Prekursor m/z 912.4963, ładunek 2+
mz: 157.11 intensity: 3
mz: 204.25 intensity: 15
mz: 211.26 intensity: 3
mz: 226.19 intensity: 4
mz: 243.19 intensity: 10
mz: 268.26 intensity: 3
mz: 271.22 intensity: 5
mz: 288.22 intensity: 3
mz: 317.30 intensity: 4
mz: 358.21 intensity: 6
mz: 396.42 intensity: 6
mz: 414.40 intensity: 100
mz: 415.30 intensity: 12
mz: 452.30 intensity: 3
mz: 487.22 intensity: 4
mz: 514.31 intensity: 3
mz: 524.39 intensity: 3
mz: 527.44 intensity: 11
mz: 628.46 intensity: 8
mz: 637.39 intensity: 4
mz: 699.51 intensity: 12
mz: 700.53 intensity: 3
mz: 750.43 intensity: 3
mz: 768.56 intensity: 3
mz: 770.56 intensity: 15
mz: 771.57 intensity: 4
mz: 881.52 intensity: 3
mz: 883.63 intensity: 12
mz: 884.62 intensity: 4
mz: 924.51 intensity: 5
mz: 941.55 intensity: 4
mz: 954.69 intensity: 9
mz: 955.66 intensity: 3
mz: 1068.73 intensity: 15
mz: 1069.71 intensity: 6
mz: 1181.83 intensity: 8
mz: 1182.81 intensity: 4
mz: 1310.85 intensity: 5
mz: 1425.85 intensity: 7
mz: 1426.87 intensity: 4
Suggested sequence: GVNQDELNALAATIPLGK (confidence 99%)
Precursor mass error: -0.5 ppm
Protein match: Short-chain dehydrogenase/reductase SDR (Ccel_0911, B8I8P9)
Organism: Ruminiclostridium cellulolyticum
Precursor neutral mass: 1822.978 Da
Order not shown by the fragments: G1-V2, G17-K18
Fragment assignments: {"y2 +GK": 204.25, "y3 +L": 317.30, "y4 +P": 414.40, "y5 +I": 527.44, "y6 +T": 628.46, "y7 +A": 699.51, "y8 +A": 770.56, "y9 +L": 883.63, "y10 +A": 954.69, "y11 +N": 1068.73, "y12 +L": 1181.83, "y13 +E": 1310.85, "y14 +D": 1425.85, "b2 +GV": 157.11, "b3 +N": 271.22, "b5 +QD": 514.31, "b9": 941.55, "y4-H2O": 396.42, "y15-H2O^2": 768.56, "b9-NH3": 924.51, "a3": 243.19, "y4 13C": 415.30, "y7 13C": 700.53, "y8 13C": 771.57, "y9 13C": 884.62, "y10 13C": 955.66, "y11 13C": 1069.71, "y12 13C": 1182.81, "y14 13C": 1426.87}

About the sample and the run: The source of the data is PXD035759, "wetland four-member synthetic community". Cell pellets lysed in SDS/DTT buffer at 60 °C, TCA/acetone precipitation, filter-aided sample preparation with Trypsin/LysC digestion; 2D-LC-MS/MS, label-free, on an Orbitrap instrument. Conditions of this sample: organism: Ruminiclostridium cellulolyticum + Desulfovibrio vulgaris + Methanospirillum hungatei + Methanosaeta concilii; strain: H10 + Hildenborough + JF-1 + GP6; material: cells (quad-culture cell pellet); medium: modified VM medium with 10 g/L cellulose. Digest: trypsin. Recorded with HCD fragmentation (instrument: LTQ Orbitrap Elite). Fragment masses are of low resolution, good to about 0.5 m/z.